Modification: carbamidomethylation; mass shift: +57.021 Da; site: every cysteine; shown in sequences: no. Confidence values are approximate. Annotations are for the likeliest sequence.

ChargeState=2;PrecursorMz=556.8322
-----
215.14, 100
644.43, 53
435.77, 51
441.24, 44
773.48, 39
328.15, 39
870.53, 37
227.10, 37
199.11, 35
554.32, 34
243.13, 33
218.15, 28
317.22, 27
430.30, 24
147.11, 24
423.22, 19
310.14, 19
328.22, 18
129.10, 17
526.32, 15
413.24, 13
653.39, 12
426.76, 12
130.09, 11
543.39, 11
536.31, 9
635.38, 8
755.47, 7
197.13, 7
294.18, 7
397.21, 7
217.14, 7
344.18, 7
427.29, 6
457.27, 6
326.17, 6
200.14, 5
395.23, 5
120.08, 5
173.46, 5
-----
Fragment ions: y1 +K 147.11 | y2 +A 218.15 | y3 +V 317.22 | y4 +I 430.30 | y5 +I 543.39 | y6 +T 644.43 | y7 +E 773.48 | y8 +P 870.53 | y8 2+ 435.77 | b2 +LE 243.13 | y1-H2O 129.10 | y1-NH3 130.09 | y2-H2O 200.14 | y7-H2O 755.47 | y8-H2O 2+ 426.76 | a2 215.14 | int(EP-CO) 199.11 | int(EP) 227.10 | int(PET-H2O) 310.14 | int(ETI-H2O) 326.17 | int(PET) 328.15 | int(TII) 328.22 | int(ETI) 344.18 | int(TIIV) 427.29 | int(PETI) 441.24 | int(ETII) 457.27 | int(PETII) 554.32 | int(PETIIV) 653.39
Candidate: LEPETIIVAK
How sure: confident, 99%
Chemical formula: C51H89N11O16
Calculated monoisotopic mass: 1111.6489 Da
Bond coverage: 8 of 9
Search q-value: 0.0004
Order not shown by the fragments: L1-E2

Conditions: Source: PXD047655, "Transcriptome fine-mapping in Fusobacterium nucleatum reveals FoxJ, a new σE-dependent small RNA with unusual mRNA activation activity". The sample under study is from Fusobacterium nucleatum subsp. nucleatum ATCC 23726. The sample: strain: ATCC 23726; material: cells; genome: NZ_CP028109.1. Digestion: trypsin. Tandem mass spectra were obtained on Orbitrap Fusion by means of HCD fragmentation.